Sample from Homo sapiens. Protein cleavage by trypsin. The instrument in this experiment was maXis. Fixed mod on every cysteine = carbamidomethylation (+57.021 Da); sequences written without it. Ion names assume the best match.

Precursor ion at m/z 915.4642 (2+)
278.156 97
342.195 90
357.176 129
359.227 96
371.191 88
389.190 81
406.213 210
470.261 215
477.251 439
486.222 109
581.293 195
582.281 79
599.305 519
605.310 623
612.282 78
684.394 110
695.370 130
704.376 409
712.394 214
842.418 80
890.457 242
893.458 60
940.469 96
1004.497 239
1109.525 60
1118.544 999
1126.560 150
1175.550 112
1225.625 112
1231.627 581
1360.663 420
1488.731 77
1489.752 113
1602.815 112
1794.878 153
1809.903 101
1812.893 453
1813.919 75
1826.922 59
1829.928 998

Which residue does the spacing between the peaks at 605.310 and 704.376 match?
Difference 99.066, in line with valine (V) (residue mass 99.068).

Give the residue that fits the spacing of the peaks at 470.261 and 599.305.
The gap equals 129.044 and corresponds to glutamate (E), which has a residue mass of 129.043.

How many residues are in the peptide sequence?
It contains 15 residues.

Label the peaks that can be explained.
278.156: y2+, 406.213: y3+, 477.251: y4+, 605.310: y5+, 704.376: y6+, 890.457: y7+, 1004.497: y8+, 1118.544: y9+, 1231.627: y10+, 1360.663: y11+, 1488.731: y12+, 470.261: b4+, 599.305: b5+, 712.394: b6+, 940.469: b8+, 1126.560: b9+, 1225.625: b10+, 389.190: y3-NH3+, 581.293: b5-H2O+, 582.281: b5-NH3+, 695.370: b6-NH3+, 1109.525: b9-NH3+, 684.394: a6+, 1829.928: p+, 357.176: int. DLQ, 371.191: int. LQE, 486.222: int. DLQE

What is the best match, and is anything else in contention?
LDLQEINNWVQAQMK [99%]

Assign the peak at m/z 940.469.
Assignment for m/z 940.469: b8+, i.e. the first 8 residues (LDLQEINN), charge 1+.

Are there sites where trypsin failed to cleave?
No missed sites.